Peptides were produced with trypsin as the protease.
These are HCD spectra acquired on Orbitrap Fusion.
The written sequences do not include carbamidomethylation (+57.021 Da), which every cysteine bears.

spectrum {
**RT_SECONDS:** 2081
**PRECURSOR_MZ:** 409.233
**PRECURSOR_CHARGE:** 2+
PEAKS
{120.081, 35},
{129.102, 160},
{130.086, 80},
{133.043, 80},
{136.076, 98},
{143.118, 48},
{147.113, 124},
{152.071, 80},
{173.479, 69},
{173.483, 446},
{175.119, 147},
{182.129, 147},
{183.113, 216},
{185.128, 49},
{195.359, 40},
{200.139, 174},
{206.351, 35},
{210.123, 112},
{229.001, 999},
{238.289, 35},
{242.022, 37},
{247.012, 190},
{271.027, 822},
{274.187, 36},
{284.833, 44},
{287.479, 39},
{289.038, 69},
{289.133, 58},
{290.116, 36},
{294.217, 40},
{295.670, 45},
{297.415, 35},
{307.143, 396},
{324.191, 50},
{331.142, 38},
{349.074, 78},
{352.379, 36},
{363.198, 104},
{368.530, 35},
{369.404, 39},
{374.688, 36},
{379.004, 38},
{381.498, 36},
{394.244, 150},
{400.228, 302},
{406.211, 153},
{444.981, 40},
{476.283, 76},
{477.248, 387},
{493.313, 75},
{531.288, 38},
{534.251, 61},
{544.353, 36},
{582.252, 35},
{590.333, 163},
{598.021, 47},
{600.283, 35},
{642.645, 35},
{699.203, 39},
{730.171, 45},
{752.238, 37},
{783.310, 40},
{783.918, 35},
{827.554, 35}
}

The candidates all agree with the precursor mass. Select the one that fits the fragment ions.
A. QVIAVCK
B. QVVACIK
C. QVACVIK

Best fit: A
Number of matched b and y ions: 6 for A, 3 for B and 3 for C.

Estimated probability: 0.98
Peak identities: 129.102 (y_1-H2O), 130.086 (y_1-NH3), 133.043 (C(cam) immonium), 147.113 (y_1), 200.139 (a_2), 210.123 (b_2-H2O), 289.133 (y_2-H2O), 290.116 (y_2-NH3), 295.670 (y_5 2+), 307.143 (y_2), 324.191 (b_3-NH3), 331.142 (internal-AVC), 394.244 (b_4-H2O), 400.228 (p-H2O 2+), 406.211 (y_3), 477.248 (y_4), 493.313 (b_5-H2O), 590.333 (y_5)